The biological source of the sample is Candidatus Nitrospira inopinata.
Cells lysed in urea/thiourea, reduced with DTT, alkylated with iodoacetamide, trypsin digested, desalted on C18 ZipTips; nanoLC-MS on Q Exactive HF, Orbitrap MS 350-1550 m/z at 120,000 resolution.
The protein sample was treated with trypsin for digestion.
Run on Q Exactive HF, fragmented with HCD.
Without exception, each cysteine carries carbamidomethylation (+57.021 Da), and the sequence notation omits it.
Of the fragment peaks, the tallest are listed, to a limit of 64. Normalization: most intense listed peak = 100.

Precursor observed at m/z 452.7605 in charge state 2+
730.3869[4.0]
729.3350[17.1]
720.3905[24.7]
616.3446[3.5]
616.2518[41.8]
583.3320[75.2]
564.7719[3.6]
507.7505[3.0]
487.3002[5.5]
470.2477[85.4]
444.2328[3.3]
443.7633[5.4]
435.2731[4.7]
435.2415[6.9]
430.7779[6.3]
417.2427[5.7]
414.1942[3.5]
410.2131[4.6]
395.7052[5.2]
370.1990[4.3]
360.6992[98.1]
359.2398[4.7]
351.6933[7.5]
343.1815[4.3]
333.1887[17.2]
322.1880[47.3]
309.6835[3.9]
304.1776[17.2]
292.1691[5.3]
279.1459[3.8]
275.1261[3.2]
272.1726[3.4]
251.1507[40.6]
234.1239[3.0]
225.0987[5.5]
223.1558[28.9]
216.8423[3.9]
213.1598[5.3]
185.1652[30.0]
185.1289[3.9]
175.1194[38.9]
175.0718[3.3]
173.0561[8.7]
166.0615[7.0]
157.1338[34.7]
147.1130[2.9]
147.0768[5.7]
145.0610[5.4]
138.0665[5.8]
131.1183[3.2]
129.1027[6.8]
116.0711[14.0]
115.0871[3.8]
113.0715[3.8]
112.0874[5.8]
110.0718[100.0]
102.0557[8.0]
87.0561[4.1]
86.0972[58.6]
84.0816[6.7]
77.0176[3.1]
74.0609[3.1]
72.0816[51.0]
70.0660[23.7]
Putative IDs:
1. AIHLHSAR, 0.99
Modifications: none | Molecular formula: C39H65N15O10 | Calculated mass: 903.5039 Da | Mass error: +2.8 ppm | Intensity explained: 67% | Bond coverage: 6 of 7 | From protein: Nitrogen assimilation regulatory protein NtrX (ntrX, A0A0S4KRX8) | Location: 180-187 | Measured neutral mass: 903.506 Da | Residues the ladder does not order: S6-A7
Peak assignments:
110.0718 → immonium H
360.6992 → y6++
470.2477 → y4
583.3320 → y5
86.0972 → immonium L/I
322.1880 → b3
251.1507 → IH internal
175.1194 → y1
157.1338 → a2
223.1558 → IH-CO internal
720.3905 → y6
304.1776 → b3-H2O
333.1887 → y3
351.6933 → y6-H2O++
112.0874 → immonium R-NH3
417.2427 → y7++
225.0987 → HS internal
292.1691 → y5++
435.2731 → b4
185.1289 → b2